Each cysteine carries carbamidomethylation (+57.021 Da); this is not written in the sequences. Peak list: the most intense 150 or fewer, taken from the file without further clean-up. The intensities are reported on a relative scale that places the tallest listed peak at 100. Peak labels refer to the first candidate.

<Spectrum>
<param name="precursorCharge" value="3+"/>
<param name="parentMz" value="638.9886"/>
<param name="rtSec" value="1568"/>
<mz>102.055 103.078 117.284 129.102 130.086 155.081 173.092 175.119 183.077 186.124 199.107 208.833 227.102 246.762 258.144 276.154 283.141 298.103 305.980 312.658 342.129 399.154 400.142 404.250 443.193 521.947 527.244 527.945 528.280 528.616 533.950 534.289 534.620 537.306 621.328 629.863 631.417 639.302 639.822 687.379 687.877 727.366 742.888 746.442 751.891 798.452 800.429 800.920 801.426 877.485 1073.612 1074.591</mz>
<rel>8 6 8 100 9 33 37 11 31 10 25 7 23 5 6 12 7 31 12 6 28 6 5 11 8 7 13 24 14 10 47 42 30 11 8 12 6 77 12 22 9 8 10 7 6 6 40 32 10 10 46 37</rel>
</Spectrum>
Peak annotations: 102.055 (a1) | 129.102 (y1-18) | 130.086 (y1-17) | 173.092 (a2) | 183.077 (b2-18) | 258.144 (y2-18) | 276.154 (y2) | 298.103 (b3-18) | 342.129 (int. DPE) | 399.154 (int. PEDG) | 404.250 (y3) | 443.193 (int. PVMD) | 527.244 (int. PEDGK) | 533.950 (y14^3) | 534.289 (y14^3 13C) | 534.620 (y14^3 13C2) | 537.306 (y9^2) | 629.863 (y11^2) | 631.417 (y5) | 687.379 (y12^2) | 687.877 (y12^2 13C) | 742.888 (y13-18^2) | 746.442 (y6) | 751.891 (y13^2) | 800.429 (y14^2) | 877.485 (y7) | 1073.612 (y9)
Plausible peptides:
#1 EADPEDGKPVMDKVKEK (0.99)
Formula: C81H135N21O30S | Monoisotopic mass: 1913.9404 Da | Mass error: +1.8 ppm | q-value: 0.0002 | Source protein: Calpastatin (CAST, P20810) | Organism: Homo sapiens | Observed mass: 1913.944 Da | Order not shown by the fragments: E1-D3, G7-K8, P9-V10, K13-V14, E16-K17

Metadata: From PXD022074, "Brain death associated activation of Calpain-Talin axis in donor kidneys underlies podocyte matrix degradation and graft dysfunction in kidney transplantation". Organism(s): Homo sapiens. Digestion of the proteins employed trypsin. Instrument used: Q Exactive HF.